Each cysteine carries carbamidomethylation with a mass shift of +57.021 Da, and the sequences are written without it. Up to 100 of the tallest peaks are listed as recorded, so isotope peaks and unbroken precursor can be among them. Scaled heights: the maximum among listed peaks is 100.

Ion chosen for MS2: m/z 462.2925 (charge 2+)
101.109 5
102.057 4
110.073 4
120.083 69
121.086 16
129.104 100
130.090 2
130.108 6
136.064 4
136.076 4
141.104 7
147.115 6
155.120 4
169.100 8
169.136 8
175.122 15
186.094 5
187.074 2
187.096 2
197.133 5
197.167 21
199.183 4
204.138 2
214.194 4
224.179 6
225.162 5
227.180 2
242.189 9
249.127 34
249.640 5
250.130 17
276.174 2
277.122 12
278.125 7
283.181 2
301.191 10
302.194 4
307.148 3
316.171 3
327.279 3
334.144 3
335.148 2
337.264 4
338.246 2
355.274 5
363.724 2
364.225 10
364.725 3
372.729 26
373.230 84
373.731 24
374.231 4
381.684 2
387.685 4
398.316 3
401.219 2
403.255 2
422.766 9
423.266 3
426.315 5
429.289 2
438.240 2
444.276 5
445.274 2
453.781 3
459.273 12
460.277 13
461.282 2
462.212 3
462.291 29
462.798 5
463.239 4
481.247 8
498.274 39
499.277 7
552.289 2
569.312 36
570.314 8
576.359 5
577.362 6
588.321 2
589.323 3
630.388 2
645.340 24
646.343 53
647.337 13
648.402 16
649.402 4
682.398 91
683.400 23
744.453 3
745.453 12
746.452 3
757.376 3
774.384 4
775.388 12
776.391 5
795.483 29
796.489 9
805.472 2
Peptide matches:
1) KLIQPNT(-18.01)K (high, 85%)
Chemical formula: C42H74N12O11 | Mass error: +11.3 ppm | Explained intensity: 34% | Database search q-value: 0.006 | Protein match: Aminotransferase (CKN69_07635, A0A7Z8CYZ9) | Location: 148-155 | Order taken from the database: Q4-T7
Assigned peaks:
mz,ion
101.109,a_1
129.104,y_1-H2O
130.090,y_1-NH3
130.108,y_1-H2O 13C
147.115,y_1
214.194,a_2
224.179,b_2-H2O
225.162,b_2-NH3
242.189,b_2
327.279,a_3
337.264,b_3-H2O
338.246,b_3-NH3
355.274,b_3
453.781,precursor-NH3++
462.291,precursor++
552.289,y_5-NH3
569.312,y_5
570.314,y_5 13C
682.398,y_6
683.400,y_6 13C
795.483,y_7
796.489,y_7 13C

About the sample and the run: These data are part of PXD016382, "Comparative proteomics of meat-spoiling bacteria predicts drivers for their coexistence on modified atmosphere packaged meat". Recorded for this sample: material: bacterial cells; medium: meat simulation medium; time: exponential growth phase. Protease: trypsin. Data were collected with HCD fragmentation on Q Exactive HF-X.